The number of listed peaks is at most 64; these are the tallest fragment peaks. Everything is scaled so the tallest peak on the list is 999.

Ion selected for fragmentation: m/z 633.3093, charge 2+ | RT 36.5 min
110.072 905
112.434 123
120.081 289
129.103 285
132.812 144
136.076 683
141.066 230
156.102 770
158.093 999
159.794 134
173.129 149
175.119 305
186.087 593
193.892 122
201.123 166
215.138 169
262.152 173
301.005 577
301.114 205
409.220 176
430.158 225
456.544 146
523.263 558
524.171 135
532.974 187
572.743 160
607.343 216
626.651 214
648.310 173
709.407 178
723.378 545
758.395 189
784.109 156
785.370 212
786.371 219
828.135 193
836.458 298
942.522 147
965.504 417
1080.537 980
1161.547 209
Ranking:
#1 NADELK(lac)NFSR | 0.90
Molecular formula: C53H84N16O20
Observed mass: 1264.604 Da
Order not fixed by the main ion series: N1-A2
Matched peaks:
  120.081 imm. F
  158.093 a2
  175.119 y1
  186.087 b2
  262.152 y2
  301.114 b3
  409.220 y3
  430.158 b4
  523.263 y4
  723.378 y5
  836.458 y6
  965.504 y7
  1080.537 y8

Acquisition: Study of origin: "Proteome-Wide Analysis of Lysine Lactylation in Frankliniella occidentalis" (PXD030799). Sampled organism(s): Frankliniella sp. BIOUG14947-G11. Experimental condition: material: whole insect; extract: anti-lactyllysine immunoaffinity enrichment. Digested with trypsin. The mass spectrometer used was Q Exactive HF, with HCD as the fragmentation method.